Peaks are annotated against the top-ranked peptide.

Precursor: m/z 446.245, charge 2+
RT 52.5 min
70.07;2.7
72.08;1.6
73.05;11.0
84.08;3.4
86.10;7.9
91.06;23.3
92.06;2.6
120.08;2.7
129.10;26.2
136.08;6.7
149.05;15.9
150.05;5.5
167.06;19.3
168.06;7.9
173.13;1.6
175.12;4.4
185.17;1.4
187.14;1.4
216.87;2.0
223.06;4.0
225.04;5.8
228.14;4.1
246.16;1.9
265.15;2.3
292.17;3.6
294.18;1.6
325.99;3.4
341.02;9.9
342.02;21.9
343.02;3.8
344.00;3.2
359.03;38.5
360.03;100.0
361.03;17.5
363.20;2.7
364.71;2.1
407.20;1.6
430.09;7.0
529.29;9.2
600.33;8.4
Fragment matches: 70.07 Imm-P | 84.08 Imm-K-NH3 | 136.08 Imm-Y | 175.12 y1 | 246.16 y2 | 265.15 y4^2+ | 292.17 b2 | 363.20 b3 | 364.71 y6^2+ | 529.29 y4 | 600.33 y5
Proposed sequence: YKAPWAR (65%)
Precursor neutral mass: 890.475 Da

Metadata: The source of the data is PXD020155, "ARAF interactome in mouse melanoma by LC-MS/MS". The sample under study is from Mus musculus. Conditions of this sample: strain: NRAS-mutated mouse melanoma cells; material: cultured melanoma cells; medium: HAM F-12 with 10% fetal bovine serum; extract: anti-ARAF immunoprecipitation, on-bead tryptic digest. Proteins were proteolysed with trypsin. Instrument used: Q Exactive HF-X. Fragmentation used: HCD.